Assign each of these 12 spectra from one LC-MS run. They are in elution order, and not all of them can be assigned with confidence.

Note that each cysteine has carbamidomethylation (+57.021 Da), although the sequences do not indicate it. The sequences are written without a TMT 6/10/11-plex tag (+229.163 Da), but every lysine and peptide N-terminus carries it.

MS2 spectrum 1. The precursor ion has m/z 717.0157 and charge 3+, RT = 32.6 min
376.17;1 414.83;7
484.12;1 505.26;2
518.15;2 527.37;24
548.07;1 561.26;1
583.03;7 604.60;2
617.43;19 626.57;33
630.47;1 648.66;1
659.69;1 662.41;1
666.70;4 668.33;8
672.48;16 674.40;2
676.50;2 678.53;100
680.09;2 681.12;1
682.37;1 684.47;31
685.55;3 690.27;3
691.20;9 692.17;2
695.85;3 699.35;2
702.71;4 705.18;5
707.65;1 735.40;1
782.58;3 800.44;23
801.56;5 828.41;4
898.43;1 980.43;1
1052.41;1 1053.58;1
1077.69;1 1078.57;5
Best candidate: GAAGGSST[Phospho]PTPQHGEEK
Confidence in the match: weak
Alternative assignments: GAAGGSS[Phospho]TPTPQHGEEK [very weak]; GAAGGS[Phospho]STPTPQHGEEK [very weak]; GAAGGSSTPT[Phospho]PQHGEEK [very weak]
Same sequence; the site is what is uncertain.
Species: Mus musculus
Fragment matches for the first candidate: 505.26 y2 +EK, 691.20 y4 +GE, 828.41 y5 +H, 414.83 y5++, 527.37 y7++ +PQ, 626.57 y9++ +PT, 668.33 y10-H3PO4++, 699.35 b7-H2O, 800.44 b8-H3PO4, 1078.57 b10-H2O, 617.43 y9-H2O++ or y3-NH3, 684.47 prec-H3PO4+++, 692.17 y4 isotope, 801.56 b8-H3PO4 isotope

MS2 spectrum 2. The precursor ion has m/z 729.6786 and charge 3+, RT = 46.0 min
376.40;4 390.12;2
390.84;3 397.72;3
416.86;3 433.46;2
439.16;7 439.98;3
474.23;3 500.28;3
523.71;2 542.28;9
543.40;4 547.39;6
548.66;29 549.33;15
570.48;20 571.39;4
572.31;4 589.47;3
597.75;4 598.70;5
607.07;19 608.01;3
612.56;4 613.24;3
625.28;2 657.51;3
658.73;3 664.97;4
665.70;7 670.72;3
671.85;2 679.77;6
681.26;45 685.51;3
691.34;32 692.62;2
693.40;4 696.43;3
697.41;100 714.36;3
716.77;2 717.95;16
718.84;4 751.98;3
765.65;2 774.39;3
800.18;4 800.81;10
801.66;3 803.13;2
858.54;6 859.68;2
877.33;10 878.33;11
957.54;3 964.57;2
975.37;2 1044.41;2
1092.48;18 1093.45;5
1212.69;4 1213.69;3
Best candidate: SRS[Phospho]PGT[Phospho]PAGEGSGSPPK
Confidence in the match: strong
Alternative assignments: S[Phospho]RSPGT[Phospho]PAGEGSGSPPK [very weak]
Same sequence; the site is what is uncertain.
Elemental formula: C80[13C]8H147N23[15N]2O35P2; Monoisotopic mass: 2186.0176 Da; Precursor error: -1.6 ppm; Species: Mus musculus
Fragment matches for the first candidate: 376.40 y1 +K, 570.48 y3 +PP, 657.51 y4 +S, 714.36 y5 +G, 1212.69 y11, 607.07 y11++, 975.37 b6, 549.33 y10-H2O++, 542.28 b3-H3PO4, 877.33 b6-H3PO4, 957.54 b6-H2O, 800.81 b14-H2O++ or b14-NH3++, 697.41 prec-H3PO4+++, 543.40 b3-H3PO4 isotope, 571.39 y3 isotope, 1213.69 y11 isotope

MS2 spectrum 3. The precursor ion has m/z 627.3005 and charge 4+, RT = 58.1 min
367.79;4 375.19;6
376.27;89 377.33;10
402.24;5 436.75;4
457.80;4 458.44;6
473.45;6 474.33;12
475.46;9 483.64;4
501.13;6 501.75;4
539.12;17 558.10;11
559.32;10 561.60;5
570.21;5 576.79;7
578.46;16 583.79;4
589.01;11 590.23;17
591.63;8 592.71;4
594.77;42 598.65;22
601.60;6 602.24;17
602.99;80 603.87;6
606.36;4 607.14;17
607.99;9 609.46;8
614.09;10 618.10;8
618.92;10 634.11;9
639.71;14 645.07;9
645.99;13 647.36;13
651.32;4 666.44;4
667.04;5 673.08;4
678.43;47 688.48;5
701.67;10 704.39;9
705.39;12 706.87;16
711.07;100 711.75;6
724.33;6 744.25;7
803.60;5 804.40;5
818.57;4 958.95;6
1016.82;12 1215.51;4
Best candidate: NSQEDS[Phospho]EDSEEKDVK
Confidence in the match: very strong
Elemental formula: C91[13C]12H168N22[15N]3O44P; Monoisotopic mass: 2505.1728 Da; Precursor error: +0.0 ppm; Species: Mus musculus
Fragment matches: 376.27 y1 +K, 590.23 y3 +DV, 474.33 y4++ +K, 539.12 y5++ +E, 647.36 y7++ +SE, 704.39 y8++ +D, 688.48 b4, 651.32 b9++, 958.95 b12++ +EEK, 501.13 b7-H3PO4++, 598.65 b8-H2O++, 602.24 b9-H3PO4++, 667.04 b10-H3PO4++, 706.87 b10-H2O++, 1016.82 b13++ or b14-H3PO4++, 602.99 prec-H3PO4++++, 377.33 y1 isotope

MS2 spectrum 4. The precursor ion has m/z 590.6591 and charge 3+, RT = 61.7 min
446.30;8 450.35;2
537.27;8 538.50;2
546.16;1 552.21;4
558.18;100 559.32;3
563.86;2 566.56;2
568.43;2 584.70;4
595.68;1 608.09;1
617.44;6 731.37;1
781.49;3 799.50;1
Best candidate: VALAAGS[Phospho]PTRPPPAR
Confidence in the match: moderate
Alternative assignments: VALAAGSPT[Phospho]RPPPAR [very weak]
Same sequence; the site is what is uncertain.
Species: Mus musculus
Fragment matches for the first candidate: 537.27 y5, 446.30 y8++ +PTR, 781.49 b7-H3PO4, 568.43 b10-H3PO4++, 558.18 prec-H3PO4+++

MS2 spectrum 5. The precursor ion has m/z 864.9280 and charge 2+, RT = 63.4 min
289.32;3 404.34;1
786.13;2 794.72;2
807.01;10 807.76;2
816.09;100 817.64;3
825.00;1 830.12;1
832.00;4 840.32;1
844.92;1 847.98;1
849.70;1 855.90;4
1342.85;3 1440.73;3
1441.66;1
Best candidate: RSSVSGIS[Phospho]LEDNR
Confidence in the match: very weak
Alternative assignments: RSSVS[Phospho]GISLEDNR [very weak]; RSS[Phospho]VSGISLEDNR [very weak]; RS[Phospho]SVSGISLEDNR [very weak]
Same sequence; the site is what is uncertain.
Fragment matches for the first candidate: 289.32 y2 +NR, 404.34 y3 +D, 1440.73 b11, 1342.85 b11-H3PO4, 816.09 prec-H3PO4++, 855.90 prec-H2O++, 1441.66 b11 isotope

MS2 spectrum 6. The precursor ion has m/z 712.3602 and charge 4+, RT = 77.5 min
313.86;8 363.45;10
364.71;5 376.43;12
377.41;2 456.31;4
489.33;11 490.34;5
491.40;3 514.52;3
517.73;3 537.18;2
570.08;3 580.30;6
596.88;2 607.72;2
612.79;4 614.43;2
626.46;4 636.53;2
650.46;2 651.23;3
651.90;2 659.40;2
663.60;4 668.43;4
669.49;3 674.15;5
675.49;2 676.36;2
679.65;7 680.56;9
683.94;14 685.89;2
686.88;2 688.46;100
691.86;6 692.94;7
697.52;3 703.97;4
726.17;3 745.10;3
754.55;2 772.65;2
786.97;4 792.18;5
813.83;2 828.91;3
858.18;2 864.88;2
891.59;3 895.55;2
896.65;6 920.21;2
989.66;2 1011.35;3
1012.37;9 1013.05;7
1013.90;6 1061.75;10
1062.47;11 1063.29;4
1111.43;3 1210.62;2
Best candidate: HSPTEDDES[Phospho]AKAEADVHLK
Confidence in the match: weak
Alternative assignments: HS[Phospho]PTEDDESAKAEADVHLK [very weak]
Same sequence; the site is what is uncertain.
Species: Mus musculus
Fragment matches for the first candidate: 376.43 y1 +K, 489.33 y2 +L, 626.46 y3 +H, 313.86 y3++, 363.45 y4++ +V, 896.65 b6, 1061.75 b15++, 1012.37 b15-H3PO4++, 1062.47 b16-H3PO4++, 377.41 y1 isotope, 490.34 y2 isotope

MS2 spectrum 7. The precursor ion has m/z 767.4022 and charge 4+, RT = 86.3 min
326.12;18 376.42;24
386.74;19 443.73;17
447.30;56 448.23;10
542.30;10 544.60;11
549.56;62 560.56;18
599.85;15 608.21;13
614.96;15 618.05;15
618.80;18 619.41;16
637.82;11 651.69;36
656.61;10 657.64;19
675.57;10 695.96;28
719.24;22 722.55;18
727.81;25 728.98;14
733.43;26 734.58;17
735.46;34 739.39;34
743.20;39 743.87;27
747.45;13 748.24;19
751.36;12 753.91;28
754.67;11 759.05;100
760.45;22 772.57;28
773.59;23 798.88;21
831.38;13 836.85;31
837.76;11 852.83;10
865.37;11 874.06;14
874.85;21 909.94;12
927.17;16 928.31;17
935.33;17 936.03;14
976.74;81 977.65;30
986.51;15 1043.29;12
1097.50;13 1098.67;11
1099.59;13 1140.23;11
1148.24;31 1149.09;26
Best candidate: KPNTVSTSHSGS[Phospho]FTPNNPDLAK
Confidence in the match: very weak
Alternative assignments: KPNTVSTSHS[Phospho]GSFTPNNPDLAK [very weak]; KPNTVSTSHSGSFT[Phospho]PNNPDLAK [very weak]; KPNTVSTS[Phospho]HSGSFTPNNPDLAK [very weak]
Same sequence; the site is what is uncertain.
Fragment matches for the first candidate: 376.42 y1 +K, 447.30 y2 +A, 560.56 y3 +L, 675.57 y4 +D, 772.57 y5 +P, 549.56 y8++ +PNN, 935.33 b13++, 1148.24 b17++, 836.85 b19+++ +PD, 976.74 b14-H2O++, 656.61 a2, 743.20 prec-H3PO4++++, 448.23 y2 isotope

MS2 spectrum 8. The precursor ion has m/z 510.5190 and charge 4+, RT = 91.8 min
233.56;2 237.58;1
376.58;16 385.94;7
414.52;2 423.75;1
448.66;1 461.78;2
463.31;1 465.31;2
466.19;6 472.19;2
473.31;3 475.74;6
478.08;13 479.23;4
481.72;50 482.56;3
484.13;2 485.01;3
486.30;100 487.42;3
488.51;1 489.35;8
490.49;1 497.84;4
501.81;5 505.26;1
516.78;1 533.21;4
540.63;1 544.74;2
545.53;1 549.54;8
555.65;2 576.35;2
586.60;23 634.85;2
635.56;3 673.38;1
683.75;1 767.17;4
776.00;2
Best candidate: RPNPCAYT[Phospho]PPSLK
Confidence in the match: very strong
Elemental formula: C82[13C]8H146N21[15N]2O26PS; Monoisotopic mass: 2038.0477 Da; Precursor error: -0.4 ppm; Species: Mus musculus
Fragment matches: 489.35 y2 +LK, 776.00 b11++, 466.19 b2-NH3, 586.60 b8-H3PO4++, 634.85 b9-H3PO4++, 376.58 y1 or y5-H2O++, 486.30 prec-H3PO4++++, 490.49 y2 isotope

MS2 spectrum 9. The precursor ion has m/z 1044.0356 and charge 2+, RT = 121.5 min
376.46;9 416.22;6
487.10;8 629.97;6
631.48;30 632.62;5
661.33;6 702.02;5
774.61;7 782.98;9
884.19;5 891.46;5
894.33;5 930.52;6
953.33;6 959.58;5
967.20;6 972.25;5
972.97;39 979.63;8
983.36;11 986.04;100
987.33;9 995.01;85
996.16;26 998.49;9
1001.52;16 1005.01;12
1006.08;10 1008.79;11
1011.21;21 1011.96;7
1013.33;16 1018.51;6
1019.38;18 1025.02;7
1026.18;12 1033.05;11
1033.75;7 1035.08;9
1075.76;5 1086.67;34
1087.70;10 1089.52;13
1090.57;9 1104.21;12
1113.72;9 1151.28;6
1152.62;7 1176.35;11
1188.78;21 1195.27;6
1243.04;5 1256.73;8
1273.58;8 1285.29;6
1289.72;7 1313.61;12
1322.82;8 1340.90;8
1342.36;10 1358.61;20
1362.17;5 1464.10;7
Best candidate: ADASSLTVDVTS[Phospho]PASK
Confidence in the match: very strong
Elemental formula: C80[13C]8H150N19[15N]2O34P; Monoisotopic mass: 2086.0601 Da; Precursor error: -1.6 ppm; Species: Mus musculus
Fragment matches: 376.46 y1 +K, 631.48 y4 +PAS, 998.49 y7 +VTS[Phospho], 1113.72 y8 +D, 1313.61 y10 +TV, 416.22 b2 +AD, 487.10 b3 +A, 661.33 b5 +SS, 774.61 b6 +L, 1089.52 b9 +TVD, 1188.78 b10 +V, 1289.72 b11 +T, 1358.61 b12-H3PO4, 995.01 prec-H3PO4++, 1035.08 prec-H2O++, 632.62 y4 isotope, 1090.57 b9 isotope

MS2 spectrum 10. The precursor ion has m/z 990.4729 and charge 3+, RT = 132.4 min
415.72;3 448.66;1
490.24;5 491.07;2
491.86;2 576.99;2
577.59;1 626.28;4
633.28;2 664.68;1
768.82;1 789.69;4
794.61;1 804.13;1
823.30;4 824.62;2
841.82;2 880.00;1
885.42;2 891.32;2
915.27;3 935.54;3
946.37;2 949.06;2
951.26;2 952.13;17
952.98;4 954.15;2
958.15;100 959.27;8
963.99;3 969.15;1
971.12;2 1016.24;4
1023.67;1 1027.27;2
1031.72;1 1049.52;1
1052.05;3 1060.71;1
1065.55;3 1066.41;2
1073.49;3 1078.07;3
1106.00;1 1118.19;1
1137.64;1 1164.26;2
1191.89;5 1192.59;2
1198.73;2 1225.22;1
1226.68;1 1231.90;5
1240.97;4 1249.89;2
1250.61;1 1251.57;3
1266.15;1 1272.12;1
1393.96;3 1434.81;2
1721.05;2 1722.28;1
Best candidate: SSSCGDAELLGQATLPVGS[Phospho]PSRPMSR
Confidence in the match: moderate
Alternative assignments: SSSCGDAELLGQAT[Phospho]LPVGSPSRPMSR [very weak]
Same sequence; the site is what is uncertain.
Species: Mus musculus
Fragment matches for the first candidate: 490.24 y4, 415.72 y7++ +PSR, 823.30 b6, 1249.89 b10, 1434.81 b12 +GQ, 576.99 y11-H3PO4++, 1191.89 b22-H3PO4++, 958.15 prec-H3PO4+++, 491.07 y4 isotope

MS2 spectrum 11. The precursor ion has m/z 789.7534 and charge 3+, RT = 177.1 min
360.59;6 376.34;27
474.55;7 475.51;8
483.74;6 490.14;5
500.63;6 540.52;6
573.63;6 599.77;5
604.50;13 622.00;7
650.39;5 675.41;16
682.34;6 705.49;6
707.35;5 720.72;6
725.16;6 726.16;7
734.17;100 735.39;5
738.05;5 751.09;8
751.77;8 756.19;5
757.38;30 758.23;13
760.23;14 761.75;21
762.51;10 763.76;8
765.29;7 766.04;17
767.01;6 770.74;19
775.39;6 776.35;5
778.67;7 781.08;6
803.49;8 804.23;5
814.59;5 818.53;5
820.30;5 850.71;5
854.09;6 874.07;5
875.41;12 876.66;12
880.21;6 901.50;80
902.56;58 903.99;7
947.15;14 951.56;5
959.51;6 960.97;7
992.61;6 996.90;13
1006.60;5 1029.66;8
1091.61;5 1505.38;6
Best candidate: AETSLGIPS[Phospho]PTEISAEVK
Confidence in the match: moderate
Alternative assignments: AETSLGIPSPT[Phospho]EISAEVK [very weak]
Same sequence; the site is what is uncertain.
Species: Mus musculus
Fragment matches for the first candidate: 376.34 y1 +K, 475.51 y2 +V, 604.50 y3 +E, 675.41 y4 +A, 734.17 y11++, 901.50 b7, 682.34 b11++, 803.49 b13++ +EI, 947.15 b16++ +SAE, 996.90 b17++ +V, 738.05 b12-H2O++, 875.41 y6 or y14++, 757.38 prec-H3PO4+++, 902.56 b7 isotope

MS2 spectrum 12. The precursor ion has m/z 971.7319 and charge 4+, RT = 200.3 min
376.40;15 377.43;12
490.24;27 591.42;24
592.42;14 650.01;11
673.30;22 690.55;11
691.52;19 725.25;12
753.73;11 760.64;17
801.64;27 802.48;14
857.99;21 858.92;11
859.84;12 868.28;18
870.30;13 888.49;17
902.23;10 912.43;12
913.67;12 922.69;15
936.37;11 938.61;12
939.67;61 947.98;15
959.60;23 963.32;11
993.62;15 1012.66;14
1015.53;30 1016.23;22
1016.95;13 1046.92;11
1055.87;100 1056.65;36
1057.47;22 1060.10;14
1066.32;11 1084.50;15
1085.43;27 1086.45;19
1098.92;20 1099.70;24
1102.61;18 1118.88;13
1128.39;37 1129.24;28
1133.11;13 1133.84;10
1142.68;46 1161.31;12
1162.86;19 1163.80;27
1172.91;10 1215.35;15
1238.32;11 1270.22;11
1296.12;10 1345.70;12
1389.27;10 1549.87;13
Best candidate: LQS[Phospho]TEFSPSGSEAGSPGLQIYPYEM[Oxidation]LVVTNK
Confidence in the match: weak
Alternative assignments: LQST[Phospho]EFSPSGSEAGSPGLQIYPYEM[Oxidation]LVVTNK [very weak]; LQSTEFS[Phospho]PSGSEAGSPGLQIYPYEM[Oxidation]LVVTNK [very weak]
Same sequence; the site is what is uncertain.
Species: Mus musculus
Fragment matches for the first candidate: 376.40 y1 +K, 490.24 y2 +N, 591.42 y3 +T, 690.55 y4 +V, 801.64 y11++, 857.99 y12++ +I, 1055.87 y16++, 868.28 b5, 1015.53 b6 +F, 1102.61 b7 +S, 936.37 b16++, 1084.50 b7-H2O, 1012.66 b18-H2O++, 1133.11 b20-H2O++, 1085.43 b7-NH3 or b19++

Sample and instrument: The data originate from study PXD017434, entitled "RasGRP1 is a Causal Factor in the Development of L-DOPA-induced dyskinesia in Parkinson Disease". Sample: Mus musculus. Striatum lysed in RIPA, acetone precipitated, reduced/alkylated, trypsin digested, TMT labelled and pooled; phosphopeptides enriched with Fe-NTA; nanoLC on PepMap C18 (240 min gradient), Orbitrap Fusion SPS-MS3. Recorded for this sample: material: striatum; treatment: L-DOPA; extract: phosphopeptide enrichment (Fe-NTA). Digestion was done with trypsin. Spectra were acquired by CID fragmentation; the instrument was Orbitrap Fusion. Fragment m/z values are accurate only to about 0.5.